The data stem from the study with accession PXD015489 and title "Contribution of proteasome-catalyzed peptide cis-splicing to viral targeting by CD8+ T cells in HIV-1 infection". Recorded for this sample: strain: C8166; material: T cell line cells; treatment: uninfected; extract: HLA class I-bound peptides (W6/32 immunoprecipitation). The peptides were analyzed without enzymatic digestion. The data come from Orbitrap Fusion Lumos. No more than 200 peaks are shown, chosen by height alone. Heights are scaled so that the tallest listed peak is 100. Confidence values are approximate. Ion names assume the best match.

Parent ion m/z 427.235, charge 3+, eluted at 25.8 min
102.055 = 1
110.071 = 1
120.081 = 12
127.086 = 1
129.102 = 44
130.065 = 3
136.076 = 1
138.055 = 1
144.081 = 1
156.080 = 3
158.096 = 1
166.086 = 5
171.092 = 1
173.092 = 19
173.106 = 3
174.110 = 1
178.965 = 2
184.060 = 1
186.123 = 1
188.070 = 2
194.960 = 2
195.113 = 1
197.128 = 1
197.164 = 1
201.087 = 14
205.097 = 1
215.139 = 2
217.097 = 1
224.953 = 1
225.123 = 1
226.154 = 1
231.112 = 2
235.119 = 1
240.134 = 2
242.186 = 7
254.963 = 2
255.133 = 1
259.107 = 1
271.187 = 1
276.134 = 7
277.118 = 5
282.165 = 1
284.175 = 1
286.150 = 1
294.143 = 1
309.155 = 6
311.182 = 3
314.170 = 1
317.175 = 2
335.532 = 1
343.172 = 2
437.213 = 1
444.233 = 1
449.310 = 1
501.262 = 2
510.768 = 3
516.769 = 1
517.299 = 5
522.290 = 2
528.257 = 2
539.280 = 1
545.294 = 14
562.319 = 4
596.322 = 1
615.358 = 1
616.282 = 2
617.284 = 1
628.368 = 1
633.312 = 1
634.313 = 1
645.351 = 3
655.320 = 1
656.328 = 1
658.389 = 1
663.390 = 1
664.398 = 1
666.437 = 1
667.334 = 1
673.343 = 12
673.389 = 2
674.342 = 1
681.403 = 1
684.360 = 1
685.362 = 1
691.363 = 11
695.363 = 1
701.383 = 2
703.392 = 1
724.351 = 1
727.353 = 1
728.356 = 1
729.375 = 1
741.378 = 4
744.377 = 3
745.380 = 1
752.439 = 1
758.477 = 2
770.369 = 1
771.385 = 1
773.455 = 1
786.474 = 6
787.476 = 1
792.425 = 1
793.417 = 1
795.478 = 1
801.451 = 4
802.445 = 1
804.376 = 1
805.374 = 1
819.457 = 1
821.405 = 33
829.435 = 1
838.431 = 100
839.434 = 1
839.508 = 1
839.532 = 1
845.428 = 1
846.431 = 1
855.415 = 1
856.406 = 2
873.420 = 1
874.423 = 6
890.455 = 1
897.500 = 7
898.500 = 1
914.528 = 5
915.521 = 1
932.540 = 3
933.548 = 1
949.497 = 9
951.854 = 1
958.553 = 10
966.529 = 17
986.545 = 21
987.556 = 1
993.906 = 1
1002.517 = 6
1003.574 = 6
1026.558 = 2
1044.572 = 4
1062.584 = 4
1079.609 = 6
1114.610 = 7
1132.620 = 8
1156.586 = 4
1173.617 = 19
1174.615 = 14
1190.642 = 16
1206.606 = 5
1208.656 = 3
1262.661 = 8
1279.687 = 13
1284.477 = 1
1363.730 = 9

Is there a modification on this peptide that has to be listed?
No, none to report.

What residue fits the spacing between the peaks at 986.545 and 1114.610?
Observed 128.065, residue mass 128.059, matched to glutamine (Q).

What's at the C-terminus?
F, phenylalanine.

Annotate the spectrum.
166.086,y1
294.143,y2
528.257,y4
684.360,y5
741.378,y6
838.431,y7
966.529,y8
1079.609,y9
1208.656,y10
201.087,b2
314.170,b3
752.439,b7
986.545,b9
1114.610,b10
276.134,y2-H2O
277.118,y2-NH3
667.334,y5-NH3
724.351,y6-NH3
821.405,y7-NH3
949.497,y8-NH3
1062.584,y9-NH3
1190.642,y10-H2O
596.322,y10-NH3^2
522.290,b5-NH3
173.092,a2
958.553,a9
1279.687,prec
226.154,int. KP
235.119,int. PH
242.186,int. LK
311.182,int. PGR
545.294,int. PGRPH
102.055,Imm-E
110.071,Imm-H
120.081,Imm-F
685.362,y5 M+1
839.434,y7 M+1
987.556,b9 M+1

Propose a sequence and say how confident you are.
AELKPGRPHQF
Confidence: 99%
Could also be: none

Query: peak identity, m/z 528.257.
The peak at m/z 528.257 comes from y4, that is, the last 4 residues (PHQF), charge 1+.